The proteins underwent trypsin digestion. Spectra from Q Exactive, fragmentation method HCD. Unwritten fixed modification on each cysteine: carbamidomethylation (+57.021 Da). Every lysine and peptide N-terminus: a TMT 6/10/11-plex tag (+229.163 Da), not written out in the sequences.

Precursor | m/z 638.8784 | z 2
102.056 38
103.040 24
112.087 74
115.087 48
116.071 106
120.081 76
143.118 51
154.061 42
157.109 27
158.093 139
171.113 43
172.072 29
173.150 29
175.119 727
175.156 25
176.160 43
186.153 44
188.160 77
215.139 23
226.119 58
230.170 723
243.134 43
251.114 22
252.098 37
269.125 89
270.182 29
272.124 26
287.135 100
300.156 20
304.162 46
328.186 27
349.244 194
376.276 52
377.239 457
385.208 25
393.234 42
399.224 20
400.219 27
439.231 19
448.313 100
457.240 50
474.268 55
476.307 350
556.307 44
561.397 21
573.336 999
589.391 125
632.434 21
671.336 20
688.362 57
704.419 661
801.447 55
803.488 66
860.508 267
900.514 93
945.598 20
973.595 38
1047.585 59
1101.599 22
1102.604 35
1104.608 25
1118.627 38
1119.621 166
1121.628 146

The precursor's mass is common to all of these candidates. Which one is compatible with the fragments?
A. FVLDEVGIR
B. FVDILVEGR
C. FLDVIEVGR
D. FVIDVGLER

D. Matched b and y ions: 9 for A, 7 for B, 5 for C and 14 for D.

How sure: 0.99
Marked peaks: 175.119 y1+; 304.162 y2+; 474.268 y4+; 573.336 y5+; 688.362 y6+; 801.447 y7+; 900.514 y8+; 377.239 b1+; 476.307 b2+; 589.391 b3+; 704.419 b4+; 803.488 b5+; 860.508 b6+; 973.595 b7+; 157.109 y1-H2O+; 158.093 y1-NH3+; 287.135 y2-NH3+; 400.219 y3-NH3+; 457.240 y4-NH3+; 556.307 y5-NH3+; 671.336 y6-NH3+; 349.244 a1+; 448.313 a2+; 561.397 a3+; 945.598 a7+; 143.118 internal GL-CO; 171.113 internal GL; 215.139 internal LE-CO; 243.134 internal LE; 270.182 internal VGL; 272.124 internal DVG; 300.156 internal GLE; 328.186 internal VID; 385.208 internal IDVG; 399.224 internal VGLE; 102.056 Imm-E; 112.087 Imm-R-NH3; 120.081 Imm-F; 230.170 cleaved tag